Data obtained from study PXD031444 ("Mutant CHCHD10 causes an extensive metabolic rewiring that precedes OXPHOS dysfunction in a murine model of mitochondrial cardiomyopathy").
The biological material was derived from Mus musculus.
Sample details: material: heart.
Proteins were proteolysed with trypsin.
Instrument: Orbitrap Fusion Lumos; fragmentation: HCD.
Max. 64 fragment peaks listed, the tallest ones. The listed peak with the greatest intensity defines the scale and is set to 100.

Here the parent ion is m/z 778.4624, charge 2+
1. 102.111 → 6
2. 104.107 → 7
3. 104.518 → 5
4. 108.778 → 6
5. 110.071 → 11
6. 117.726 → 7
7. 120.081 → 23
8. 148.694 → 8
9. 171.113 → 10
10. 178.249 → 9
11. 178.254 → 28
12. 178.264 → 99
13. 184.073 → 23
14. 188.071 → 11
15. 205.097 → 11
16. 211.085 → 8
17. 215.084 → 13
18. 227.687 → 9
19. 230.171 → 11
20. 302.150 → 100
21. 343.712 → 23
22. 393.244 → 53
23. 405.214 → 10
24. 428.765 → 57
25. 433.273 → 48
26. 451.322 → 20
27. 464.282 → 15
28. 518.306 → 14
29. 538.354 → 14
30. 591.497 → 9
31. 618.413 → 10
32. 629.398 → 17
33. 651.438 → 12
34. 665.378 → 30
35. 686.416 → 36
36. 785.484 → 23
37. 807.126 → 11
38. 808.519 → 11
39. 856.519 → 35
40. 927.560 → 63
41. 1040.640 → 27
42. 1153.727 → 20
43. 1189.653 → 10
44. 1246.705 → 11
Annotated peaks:
302.150  y2
927.560  b7
433.273  b1
686.416  b4
856.519  b6
1040.640  b8
785.484  b5
1153.727  b9
629.398  b3
205.097  y1
Ranking:
  (tmtpro)-QPVGVAAIITPW: 99%
Modifications: a TMTpro tag on the N-terminus
Calculated mass: 1554.9095 Da
Precursor error: +0.5 ppm
Matched intensity: 39%
Bond coverage: 10 of 11
From protein: Succinate-semialdehyde dehydrogenase, mitochondrial (Aldh5a1, Q8BWF0)